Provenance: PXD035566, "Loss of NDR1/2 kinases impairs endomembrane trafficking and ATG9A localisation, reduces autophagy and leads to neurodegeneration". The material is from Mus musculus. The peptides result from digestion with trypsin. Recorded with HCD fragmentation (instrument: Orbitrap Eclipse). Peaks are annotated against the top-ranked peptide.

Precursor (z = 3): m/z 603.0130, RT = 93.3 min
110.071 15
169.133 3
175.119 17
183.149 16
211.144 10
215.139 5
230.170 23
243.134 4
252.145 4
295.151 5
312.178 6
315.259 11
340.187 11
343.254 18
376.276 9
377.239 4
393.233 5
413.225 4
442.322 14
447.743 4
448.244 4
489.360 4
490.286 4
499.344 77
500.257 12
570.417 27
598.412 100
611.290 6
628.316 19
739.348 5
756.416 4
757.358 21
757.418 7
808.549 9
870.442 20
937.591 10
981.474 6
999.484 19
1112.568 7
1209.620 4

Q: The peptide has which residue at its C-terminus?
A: The residue is arginine (R).

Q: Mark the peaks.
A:
175.119,y1+
312.178,y2+
413.225,y3+
500.257,y4+
628.316,y5+
757.358,y6+
870.442,y7+
999.484,y8+
1112.568,y9+
1209.620,y10+
343.254,b1+
442.322,b2+
499.344,b3+
598.412,b4+
808.549,b6+
937.591,b7+
295.151,y2-NH3+
611.290,y5-NH3+
739.348,y6-H2O+
981.474,y8-H2O+
315.259,a1+
570.417,a4+
183.149,internal PL-CO
211.144,internal PL
215.139,internal LE-CO
243.134,internal LE
340.187,internal PLE
110.071,imm H
230.170,intact tag

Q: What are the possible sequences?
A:
- [+229.1629]-IVGVPLELEQSTHR, 0.99

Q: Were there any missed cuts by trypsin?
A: No, none.

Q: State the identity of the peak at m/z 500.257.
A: The signal at m/z 500.257 corresponds to y4+, namely the last 4 residues (STHR), charge 1+.

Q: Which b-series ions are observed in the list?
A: b1, b2, b3, b4, b6 and b7.

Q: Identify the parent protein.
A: Leucine-rich repeat-containing protein 7 (Lrrc7, Q80TE7), residues 816 to 829.